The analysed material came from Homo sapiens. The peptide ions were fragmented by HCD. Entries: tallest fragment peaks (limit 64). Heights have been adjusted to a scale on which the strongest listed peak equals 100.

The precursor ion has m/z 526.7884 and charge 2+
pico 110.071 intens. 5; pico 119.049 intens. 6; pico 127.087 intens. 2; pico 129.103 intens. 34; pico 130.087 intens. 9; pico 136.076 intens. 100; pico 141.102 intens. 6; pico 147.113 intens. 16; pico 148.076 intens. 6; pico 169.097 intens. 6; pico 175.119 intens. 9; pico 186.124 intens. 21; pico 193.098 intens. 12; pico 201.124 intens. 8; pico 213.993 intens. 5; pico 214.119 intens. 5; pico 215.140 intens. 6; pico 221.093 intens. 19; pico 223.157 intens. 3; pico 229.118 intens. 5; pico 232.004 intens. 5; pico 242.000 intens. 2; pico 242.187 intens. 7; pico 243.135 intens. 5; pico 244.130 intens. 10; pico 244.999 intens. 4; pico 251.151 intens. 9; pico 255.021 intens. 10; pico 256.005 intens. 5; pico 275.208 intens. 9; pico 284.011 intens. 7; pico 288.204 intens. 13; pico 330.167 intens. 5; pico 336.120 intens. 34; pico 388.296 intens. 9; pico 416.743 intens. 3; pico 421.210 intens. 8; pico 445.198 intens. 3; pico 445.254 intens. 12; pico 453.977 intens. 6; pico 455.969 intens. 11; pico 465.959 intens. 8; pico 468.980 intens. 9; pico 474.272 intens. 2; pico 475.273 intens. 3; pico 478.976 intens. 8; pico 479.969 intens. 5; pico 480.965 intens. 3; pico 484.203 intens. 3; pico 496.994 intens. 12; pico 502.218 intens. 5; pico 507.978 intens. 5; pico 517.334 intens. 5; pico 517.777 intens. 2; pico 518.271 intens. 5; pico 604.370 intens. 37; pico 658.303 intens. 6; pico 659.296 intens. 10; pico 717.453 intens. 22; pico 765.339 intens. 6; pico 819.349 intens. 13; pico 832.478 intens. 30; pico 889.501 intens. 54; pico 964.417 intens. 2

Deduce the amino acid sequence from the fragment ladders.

For precursor m/z 526.7884 and charge 2+: neutral mass 1051.562 Da.

Reading from the C-terminal end, the y series starts at water plus a proton (19.018):
y1 147.113: +128.095 = K
y2 275.208: +128.095 = K
y3 388.296: +113.088 = L/I
y4 517.334: +129.038 = E
y5 604.370: +87.036 = S
y6 717.453: +113.083 = L/I
y7 832.478: +115.025 = D
y8 889.501: +57.023 = G
The gap from the last y ion to the whole peptide (MH+) is 163.07, which corresponds to Y

Start at 1.007 (a proton) and follow the b series from the N-terminus:
b2 221.093: +220.086 = a gap, perhaps G + Y
b3 336.120: +115.027 = D

YGDISELKK, calculated mass 1051.555 Da, is the peptide that was matched. The mass differences alone cannot distinguish L from I.

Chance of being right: 99%
Fragment matches: 129.103 = y_1-H2O | 130.087 = y_1-NH3 | 136.076 = imm. Y | 147.113 = y_1 | 193.098 = a_2 | 201.124 = int(IS) | 215.140 = int(EL-CO) | 221.093 = b_2 | 229.118 = int(DI) | 242.187 = int(LK) | 243.135 = int(EL) | 275.208 = y_2 | 330.167 = int(ISE) | 336.120 = b_3 | 388.296 = y_3 | 416.743 = y_7^2+ | 445.254 = y_8^2+ | 517.334 = y_4 | 517.777 = parent-H2O^2+ | 518.271 = parent-NH3^2+ | 604.370 = y_5 | 717.453 = y_6 | 832.478 = y_7 | 889.501 = y_8